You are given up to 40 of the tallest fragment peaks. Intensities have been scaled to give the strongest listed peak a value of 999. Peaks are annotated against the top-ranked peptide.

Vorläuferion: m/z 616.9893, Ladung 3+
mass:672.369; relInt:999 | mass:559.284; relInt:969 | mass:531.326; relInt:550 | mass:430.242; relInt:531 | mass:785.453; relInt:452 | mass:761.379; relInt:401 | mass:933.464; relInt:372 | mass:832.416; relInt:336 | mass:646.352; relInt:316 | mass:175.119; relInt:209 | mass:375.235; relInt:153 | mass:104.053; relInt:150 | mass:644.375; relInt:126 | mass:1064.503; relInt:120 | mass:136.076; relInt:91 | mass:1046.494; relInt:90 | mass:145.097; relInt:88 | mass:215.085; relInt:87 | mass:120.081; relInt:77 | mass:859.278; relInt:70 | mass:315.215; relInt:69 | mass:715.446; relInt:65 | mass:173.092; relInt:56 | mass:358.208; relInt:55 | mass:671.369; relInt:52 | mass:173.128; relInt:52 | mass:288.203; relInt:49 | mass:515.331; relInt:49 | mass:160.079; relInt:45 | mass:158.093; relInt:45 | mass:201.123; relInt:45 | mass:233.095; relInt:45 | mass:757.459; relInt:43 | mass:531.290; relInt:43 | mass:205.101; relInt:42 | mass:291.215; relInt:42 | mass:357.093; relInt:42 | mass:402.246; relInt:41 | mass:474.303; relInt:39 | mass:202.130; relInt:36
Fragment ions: 175.119 [y1 +R]; 288.203 [y2 +L]; 375.235 [y3 +S]; 474.303 [y4 +V]; 531.326 [y5 +G]; 646.352 [y6 +D]; 761.379 [y7 +D]; 832.416 [y8 +A]; 933.464 [y9 +T]; 1064.503 [y10 +M]; 202.130 [b1 +(itraq4)-G]; 315.215 [b2 +I]; 430.242 [b3 +D]; 559.284 [b4 +E]; 672.369 [b5 +L]; 785.453 [b6 +L]; 158.093 [y1-NH3]; 358.208 [y3-NH3]; 1046.494 [y10-H2O]; 402.246 [a3]; 531.290 [a4]; 644.375 [a5]; 757.459 [a6]; 145.097 [internal TA-CO]; 173.092 [internal TA]; 173.128 [internal SL-CO]; 201.123 [internal SL]; 205.101 [internal MT-CO]; 215.085 [internal MT-H2O]; 233.095 [internal MT]; 104.053 [Imm-M]
Suggested sequence: (itraq4)-GIDELLMTADDGVSLR (confident)
Modified residues: an iTRAQ 4-plex tag on the N-terminus
Chemical formula: C75[13C]3H133N20[15N]O28S
Precursor mass error: +2.2 ppm
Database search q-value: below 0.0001
Protein: Beta-galactosidase (Gm1110, Q0Q237)
Position in protein: 225-240
Measured neutral mass: 1847.946 Da

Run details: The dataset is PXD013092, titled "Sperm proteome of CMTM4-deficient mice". Biological source: Mus musculus. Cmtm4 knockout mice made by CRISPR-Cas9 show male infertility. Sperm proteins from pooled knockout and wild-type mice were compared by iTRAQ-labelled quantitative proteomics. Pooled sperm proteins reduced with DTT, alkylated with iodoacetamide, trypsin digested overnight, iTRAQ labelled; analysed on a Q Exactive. Enzyme: trypsin. Instrument | Q Exactive.